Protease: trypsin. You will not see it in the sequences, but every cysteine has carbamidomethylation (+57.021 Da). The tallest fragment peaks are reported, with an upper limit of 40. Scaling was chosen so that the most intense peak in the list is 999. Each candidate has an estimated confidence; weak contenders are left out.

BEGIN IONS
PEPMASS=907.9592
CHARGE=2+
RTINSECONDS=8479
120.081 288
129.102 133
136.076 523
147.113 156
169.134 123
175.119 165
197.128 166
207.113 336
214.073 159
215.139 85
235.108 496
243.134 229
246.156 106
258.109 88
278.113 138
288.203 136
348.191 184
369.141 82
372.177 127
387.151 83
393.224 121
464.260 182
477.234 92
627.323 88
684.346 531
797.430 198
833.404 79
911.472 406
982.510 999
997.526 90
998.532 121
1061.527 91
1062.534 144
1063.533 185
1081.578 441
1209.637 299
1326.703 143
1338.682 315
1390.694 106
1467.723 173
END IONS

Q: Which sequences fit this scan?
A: AYIEEQVANLGYAFAR [99%]

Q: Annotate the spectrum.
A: y1 175.119; y2 246.156; y3 393.224; y4 464.260; y5 627.323; y6 684.346; y7 797.430; y8 911.472; y9 982.510; y10 1081.578; y11 1209.637; y12 1338.682; y13 1467.723; b2 235.108; b3 348.191; b4 477.234; b7 833.404; a2 207.113; IE-CO internal 215.139; IE internal 243.134; EQ internal 258.109; EEQ-H2O internal 369.141; IEE internal 372.177; EEQ internal 387.151; immonium F 120.081; immonium Y 136.076